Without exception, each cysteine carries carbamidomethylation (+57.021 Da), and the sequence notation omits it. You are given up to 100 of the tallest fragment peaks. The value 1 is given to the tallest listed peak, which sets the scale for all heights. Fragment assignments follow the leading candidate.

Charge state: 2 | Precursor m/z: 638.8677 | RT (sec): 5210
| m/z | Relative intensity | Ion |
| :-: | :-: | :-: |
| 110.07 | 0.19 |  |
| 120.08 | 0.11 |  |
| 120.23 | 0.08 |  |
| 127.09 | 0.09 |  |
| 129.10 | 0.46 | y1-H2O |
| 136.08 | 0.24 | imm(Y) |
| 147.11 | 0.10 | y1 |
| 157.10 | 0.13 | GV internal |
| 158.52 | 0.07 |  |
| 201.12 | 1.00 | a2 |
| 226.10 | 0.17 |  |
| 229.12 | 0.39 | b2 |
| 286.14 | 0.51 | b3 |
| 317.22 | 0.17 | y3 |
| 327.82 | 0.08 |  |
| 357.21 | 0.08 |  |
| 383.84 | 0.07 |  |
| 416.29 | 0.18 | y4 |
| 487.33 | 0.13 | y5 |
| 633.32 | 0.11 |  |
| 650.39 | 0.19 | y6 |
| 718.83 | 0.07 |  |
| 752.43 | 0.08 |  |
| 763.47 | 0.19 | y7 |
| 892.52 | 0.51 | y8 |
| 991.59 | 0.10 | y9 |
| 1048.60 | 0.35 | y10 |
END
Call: DLGVELYAVGIK
Match confidence: 99%
Theoretical neutral mass: 1275.7075 Da; Precursor mass error: +10.5 ppm; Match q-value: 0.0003

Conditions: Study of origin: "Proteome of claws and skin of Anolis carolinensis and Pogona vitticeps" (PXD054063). Organisms in this study: Anolis carolinensis and Pogona vitticeps. The study tests whether genes linked to claws (hair keratin homologs and epidermal differentiation complex genes EDYM1 and EDCCs) are expressed as proteins in lizard claws. Claws or claw-bearing toes and skin of the green anole and bearded dragon were compared by shotgun proteomics. Experimental condition: material: back skin. Digestion was done with trypsin. Note that the data were acquired on Orbitrap Exploris 480 with HCD fragmentation.